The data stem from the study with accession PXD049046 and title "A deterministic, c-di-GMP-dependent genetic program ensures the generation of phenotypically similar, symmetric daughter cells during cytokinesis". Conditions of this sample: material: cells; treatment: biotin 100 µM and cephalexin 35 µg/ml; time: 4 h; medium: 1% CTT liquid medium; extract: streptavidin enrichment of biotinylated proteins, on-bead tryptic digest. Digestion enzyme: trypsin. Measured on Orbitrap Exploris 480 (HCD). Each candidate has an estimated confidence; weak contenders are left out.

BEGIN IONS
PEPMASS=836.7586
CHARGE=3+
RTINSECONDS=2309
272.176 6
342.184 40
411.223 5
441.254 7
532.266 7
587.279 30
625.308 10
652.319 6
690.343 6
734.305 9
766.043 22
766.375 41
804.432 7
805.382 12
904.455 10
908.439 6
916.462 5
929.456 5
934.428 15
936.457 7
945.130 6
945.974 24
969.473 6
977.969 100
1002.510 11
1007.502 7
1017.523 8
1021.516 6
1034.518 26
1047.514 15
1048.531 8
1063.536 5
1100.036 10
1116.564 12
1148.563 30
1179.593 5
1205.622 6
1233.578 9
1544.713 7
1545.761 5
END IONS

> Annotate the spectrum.
342.18: int(LPM), 411.22: int(LPEA), 441.25: b4, 587.28: y5, 734.31: y6, 766.04: y20+++, 766.38: y20+++ 13C, 929.46: y16++, 934.43: y8, 945.97: y17-CH4SO++, 969.47: y17-NH3++, 977.97: y17++, 1002.51: y18-CH4SO++, 1034.52: y18++, 1047.51: y9, 1100.04: y19++, 1116.56: y20-CH4SO++, 1148.56: y20++, 1233.58: y10, 1544.71: y13

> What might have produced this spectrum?
VLPMLPEALSSHWLSLM[+15.9949]PGEER
Reliability: 0.99